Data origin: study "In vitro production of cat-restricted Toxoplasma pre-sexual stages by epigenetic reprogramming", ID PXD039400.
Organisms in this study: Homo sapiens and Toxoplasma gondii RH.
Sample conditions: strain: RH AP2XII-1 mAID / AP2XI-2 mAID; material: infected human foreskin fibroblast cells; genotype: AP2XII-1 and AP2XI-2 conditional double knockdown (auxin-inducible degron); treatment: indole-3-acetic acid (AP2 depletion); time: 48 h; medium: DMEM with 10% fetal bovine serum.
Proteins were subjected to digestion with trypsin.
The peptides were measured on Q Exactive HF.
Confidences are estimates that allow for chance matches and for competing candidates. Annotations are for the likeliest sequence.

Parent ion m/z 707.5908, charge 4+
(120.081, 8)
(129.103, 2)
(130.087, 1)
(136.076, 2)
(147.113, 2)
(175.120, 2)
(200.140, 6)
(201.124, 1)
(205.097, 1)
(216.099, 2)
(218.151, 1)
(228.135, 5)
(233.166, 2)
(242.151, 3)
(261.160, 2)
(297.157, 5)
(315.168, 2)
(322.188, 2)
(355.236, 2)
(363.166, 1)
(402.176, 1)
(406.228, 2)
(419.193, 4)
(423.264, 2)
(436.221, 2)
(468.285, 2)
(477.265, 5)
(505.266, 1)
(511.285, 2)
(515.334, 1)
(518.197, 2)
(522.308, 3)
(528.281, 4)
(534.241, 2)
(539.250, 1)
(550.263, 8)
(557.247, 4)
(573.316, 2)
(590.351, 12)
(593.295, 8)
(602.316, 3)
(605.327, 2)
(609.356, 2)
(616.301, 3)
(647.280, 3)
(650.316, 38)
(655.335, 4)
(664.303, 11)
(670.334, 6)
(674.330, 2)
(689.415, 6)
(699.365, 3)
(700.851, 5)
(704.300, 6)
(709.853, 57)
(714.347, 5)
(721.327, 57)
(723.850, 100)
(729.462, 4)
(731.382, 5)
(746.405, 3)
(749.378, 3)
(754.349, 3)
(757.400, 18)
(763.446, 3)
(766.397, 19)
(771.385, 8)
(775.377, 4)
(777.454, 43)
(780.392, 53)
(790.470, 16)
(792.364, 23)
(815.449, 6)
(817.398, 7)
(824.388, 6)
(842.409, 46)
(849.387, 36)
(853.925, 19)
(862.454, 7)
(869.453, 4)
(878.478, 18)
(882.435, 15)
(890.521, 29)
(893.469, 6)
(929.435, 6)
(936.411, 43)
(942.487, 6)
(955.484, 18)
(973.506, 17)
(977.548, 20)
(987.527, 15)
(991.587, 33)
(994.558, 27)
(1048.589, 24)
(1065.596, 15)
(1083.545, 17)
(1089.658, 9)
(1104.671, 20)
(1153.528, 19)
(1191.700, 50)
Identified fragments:
120.081: F immonium
129.103: y1-18
130.087: y1-17
147.113: y1
200.140: y2-18
201.124: y2-17
205.097: internal FG
216.099: b3
218.151: y2
233.166: internal LF-28
261.160: internal LF
363.166: b4
402.176: b5-18
419.193: y3-17
436.221: y3
518.197: internal NNW[Dioxidation]A
550.263: y4
557.247: b6
593.295: b11(2+)
647.280: y5-17
650.316: b12(2+)
664.303: y5
670.334: b7
704.300: y6-17
721.327: y6
723.850: b13(2+)
771.385: b14-18(2+)
780.392: b14(2+)
792.364: y7
817.398: b8
849.387: y8
853.925: b15(2+)
882.435: b16(2+)
936.411: y9
955.484: b9-18
973.506: b9
Call: SGAFGHLFRPDNFIFGQSGAGNNW[Dioxidation]AK (very likely)
Molecular formula: C128H179N37O37
Error: +2.8 ppm
Share of listed intensity explained: 44%
From protein: Tubulin beta-3 chain (TUBB3, Q13509)
Location: 78-103
Organism: Homo sapiens
Order not shown by the fragments: S1-A3, G5-H6, P10-D11